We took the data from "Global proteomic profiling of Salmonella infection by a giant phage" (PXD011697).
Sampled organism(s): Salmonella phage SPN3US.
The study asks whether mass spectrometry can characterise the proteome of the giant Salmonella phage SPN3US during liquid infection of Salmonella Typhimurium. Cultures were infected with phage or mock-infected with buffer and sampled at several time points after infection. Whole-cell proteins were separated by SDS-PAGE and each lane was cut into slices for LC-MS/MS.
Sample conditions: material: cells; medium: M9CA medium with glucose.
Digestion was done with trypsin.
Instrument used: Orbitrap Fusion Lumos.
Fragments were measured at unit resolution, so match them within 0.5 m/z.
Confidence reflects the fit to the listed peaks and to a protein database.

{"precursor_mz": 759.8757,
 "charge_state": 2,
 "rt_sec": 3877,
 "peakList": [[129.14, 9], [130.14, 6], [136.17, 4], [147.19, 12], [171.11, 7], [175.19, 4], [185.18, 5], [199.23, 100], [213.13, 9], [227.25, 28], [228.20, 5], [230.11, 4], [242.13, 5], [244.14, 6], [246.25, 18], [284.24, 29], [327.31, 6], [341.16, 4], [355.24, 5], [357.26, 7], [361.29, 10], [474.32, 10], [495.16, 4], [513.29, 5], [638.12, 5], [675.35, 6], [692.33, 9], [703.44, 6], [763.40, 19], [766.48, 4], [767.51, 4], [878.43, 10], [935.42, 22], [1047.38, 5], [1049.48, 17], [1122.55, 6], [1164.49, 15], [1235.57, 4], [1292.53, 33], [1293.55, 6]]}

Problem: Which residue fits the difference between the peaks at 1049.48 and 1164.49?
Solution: The step is 115.01; aspartate (D) has residue mass 115.03 and matches it.

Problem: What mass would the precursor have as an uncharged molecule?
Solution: By the relation M = (m/z − 1.00728) × 2, M is 1517.737 Da.

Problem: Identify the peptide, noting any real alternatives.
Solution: IIGADNGDAW[+31.9898]LDVK
Estimated confidence: 90%

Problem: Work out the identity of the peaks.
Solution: y1-H2O 129.14 | y1 147.19 | a2 199.23 | b2 227.25 | y2 246.25 | b3 284.24 | a4 327.31 | b4 355.24 | y3 361.29 | y4 474.32 | y5-NH3 675.35 | y5 692.33 | y13++ 703.44 | y6 763.40 | y7 878.43 | y8 935.42 | y9 1049.48 | y10 1164.49 | y11 1235.57 | y12 1292.53 | y12 isotope 1293.55